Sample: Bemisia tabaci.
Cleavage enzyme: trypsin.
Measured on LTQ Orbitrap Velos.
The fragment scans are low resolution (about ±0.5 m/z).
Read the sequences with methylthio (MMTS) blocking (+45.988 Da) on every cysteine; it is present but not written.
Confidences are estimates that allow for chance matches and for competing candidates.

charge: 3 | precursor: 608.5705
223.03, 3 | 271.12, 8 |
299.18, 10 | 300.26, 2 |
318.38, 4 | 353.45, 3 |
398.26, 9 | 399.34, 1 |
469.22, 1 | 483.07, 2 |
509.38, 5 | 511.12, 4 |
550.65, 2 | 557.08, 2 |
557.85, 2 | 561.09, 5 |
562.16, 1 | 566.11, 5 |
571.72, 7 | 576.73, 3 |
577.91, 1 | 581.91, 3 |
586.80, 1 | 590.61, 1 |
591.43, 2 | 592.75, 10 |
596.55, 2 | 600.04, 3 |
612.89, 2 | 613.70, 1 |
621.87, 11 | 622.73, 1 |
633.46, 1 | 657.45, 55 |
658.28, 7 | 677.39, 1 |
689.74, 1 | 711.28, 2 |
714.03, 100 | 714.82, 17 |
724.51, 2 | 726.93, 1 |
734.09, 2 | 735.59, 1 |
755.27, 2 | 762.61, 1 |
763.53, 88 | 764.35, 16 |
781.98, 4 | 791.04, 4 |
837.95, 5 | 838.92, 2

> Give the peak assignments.
509.38: y4 | 621.87: y10^2+ | 657.45: y11^2+ +A | 714.03: y12^2+ +L | 763.53: y13^2+ +V | 837.95: y14^2+ +C | 299.18: b2 +CC | 398.26: b3 +V | 511.12: b4 +L | 612.89: y10-H2O^2+ | 271.12: a2 | 399.34: b3 13C

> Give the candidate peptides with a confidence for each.
CCVLAENCDEPAYKK
Chance of being right: 99%

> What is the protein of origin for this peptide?
40S ribosomal protein S12 (BEMITA_LOCUS1958, A0A9P0EWS9), residues 53 to 67.

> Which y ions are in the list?
y4, y10, y11, y12, y13 and y14.

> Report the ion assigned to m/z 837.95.
mz=837.95; ion=y14^2+; description=the last 14 residues (CVLAENCDEPAYKK), charge 2+

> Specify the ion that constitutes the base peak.
m/z 714.03, ion y12^2+, the last 12 residues (LAENCDEPAYKK), charge 2+.